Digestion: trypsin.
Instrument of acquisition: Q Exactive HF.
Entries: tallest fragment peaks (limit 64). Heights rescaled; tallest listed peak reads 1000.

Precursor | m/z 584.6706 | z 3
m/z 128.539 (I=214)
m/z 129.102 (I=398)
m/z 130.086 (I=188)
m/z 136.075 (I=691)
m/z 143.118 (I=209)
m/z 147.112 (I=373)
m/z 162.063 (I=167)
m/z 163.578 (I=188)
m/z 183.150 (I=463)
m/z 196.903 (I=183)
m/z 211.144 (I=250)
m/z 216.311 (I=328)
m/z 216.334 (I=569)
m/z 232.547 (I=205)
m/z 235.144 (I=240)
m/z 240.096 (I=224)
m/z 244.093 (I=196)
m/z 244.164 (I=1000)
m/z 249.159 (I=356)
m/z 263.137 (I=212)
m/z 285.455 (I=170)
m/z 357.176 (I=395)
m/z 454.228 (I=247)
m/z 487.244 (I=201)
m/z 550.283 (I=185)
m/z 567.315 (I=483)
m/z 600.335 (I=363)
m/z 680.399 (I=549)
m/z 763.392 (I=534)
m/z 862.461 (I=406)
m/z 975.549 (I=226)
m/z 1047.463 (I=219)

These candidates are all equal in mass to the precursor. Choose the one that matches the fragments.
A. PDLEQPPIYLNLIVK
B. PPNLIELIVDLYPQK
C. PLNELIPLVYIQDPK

PLNELIPLVYIQDPK, candidate C. Compare the matched b and y ions: 1 for A, 4 for B and 11 for C.

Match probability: 0.99
Assigned peaks:
- 129.102: y1-H2O
- 130.086: y1-NH3
- 136.075: Y immonium
- 147.112: y1
- 183.150: a2
- 211.144: b2
- 235.144: VY-CO internal
- 244.093: NE internal
- 244.164: y2
- 263.137: VY internal
- 357.176: LNE internal
- 454.228: b4
- 487.244: y4
- 550.283: b5-NH3
- 567.315: b5
- 600.335: y5
- 680.399: b6
- 763.392: y6
- 862.461: y7
- 975.549: y8